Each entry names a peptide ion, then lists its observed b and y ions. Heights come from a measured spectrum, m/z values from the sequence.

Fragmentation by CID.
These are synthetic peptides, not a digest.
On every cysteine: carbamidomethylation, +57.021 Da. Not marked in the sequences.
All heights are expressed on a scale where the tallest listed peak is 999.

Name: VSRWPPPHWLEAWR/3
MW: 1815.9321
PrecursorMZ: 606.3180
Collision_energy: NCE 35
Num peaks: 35
175.119 61 y1
181.103 5 y2^2
187.108 23 b2
216.621 6 y3^2
265.148 11 b4^2
281.143 11 y4^2
313.674 210 b5^2
337.685 17 y5^2
343.209 69 b3
361.198 124 y2
362.200 417 b6^2
410.727 299 b7^2
432.235 163 y3
479.256 999 b8^2
529.288 100 b4
561.278 436 y4
572.296 481 b9^2
596.307 103 y9^2
626.341 101 b5
628.838 339 b10^2
644.833 153 y10^2
674.362 654 y5
693.359 229 b11^2
723.394 65 b6
728.878 232 b12^2
737.873 50 y11^2
820.446 22 b7
821.917 102 b13^2
859.439 54 y13^2
860.441 941 y6
957.505 98 b8
997.500 144 y7
1094.553 92 y8
1191.606 27 y9
1288.659 2 y10

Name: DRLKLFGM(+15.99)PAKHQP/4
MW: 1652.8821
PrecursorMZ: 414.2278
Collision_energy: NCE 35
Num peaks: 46
116.071 2 y1
170.433 1 y4^3
171.776 2 b4^3
191.098 3 y3^2
193.113 1 b3^2
194.112 1 y5^3
209.471 18 b5^3
226.462 140 y6^3
244.129 27 y2
255.145 45 y4^2
257.161 30 b4^2
258.494 7 b6^3
272.135 70 b2
275.474 5 y7^3
277.501 6 b7^3
294.481 4 y8^3
313.703 227 b5^2
326.513 28 b8^3
339.190 48 y6^2
343.504 30 y9^3
358.864 13 b9^3
387.237 86 b6^2
412.708 1 y7^2
425.241 20 b11^3
461.592 38 y12^3
470.927 299 b12^3
489.266 165 b8^2
513.314 999 b4
513.614 999 b13^3
513.626 999 y13^3
537.792 10 b9^2
571.295 203 y10^2
573.310 58 b10^2
580.320 55 y5
626.398 31 b5
635.342 9 y11^2
637.358 220 b11^2
677.373 58 y6
691.884 3 y12^2
705.887 25 b12^2
773.467 12 b6
824.408 1 y7
830.488 6 b7
881.430 4 y8
977.524 9 b8
1028.498 1 y9

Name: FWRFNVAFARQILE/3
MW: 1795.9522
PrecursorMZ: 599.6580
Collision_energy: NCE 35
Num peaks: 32
261.145 96 y2
319.166 1 b4^2
334.155 2 b2
365.216 3 y6^2
374.229 11 y3
376.187 5 b5^2
425.722 32 b6^2
438.751 48 y7^2
461.240 55 b7^2
474.269 15 y8^2
490.256 11 b3
502.287 11 y4
523.803 15 y9^2
534.774 42 b8^2
570.293 25 b9^2
580.825 9 y10^2
637.325 2 b4
648.343 29 b10^2
654.359 2 y11^2
658.388 22 y5
712.373 101 b11^2
729.425 41 y6
732.410 5 y12^2
768.915 875 b12^2
825.449 999 y13^2
825.457 999 b13^2
850.436 15 b6
876.494 80 y7
921.473 24 b7
947.531 12 y8
1046.599 1 y9
1068.541 6 b8

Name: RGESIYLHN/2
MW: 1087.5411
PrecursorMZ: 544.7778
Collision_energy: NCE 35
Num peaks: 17
214.130 3 b2
270.120 152 y2
272.148 1 b5^2
330.179 2 y5^2
343.172 20 b3
353.680 12 b6^2
383.204 46 y3
410.222 16 b7^2
430.204 17 b4
478.751 820 b8^2
659.351 6 y5
706.352 198 b6
746.383 18 y6
819.436 999 b7
875.426 2 y7
932.447 11 y8
956.495 30 b8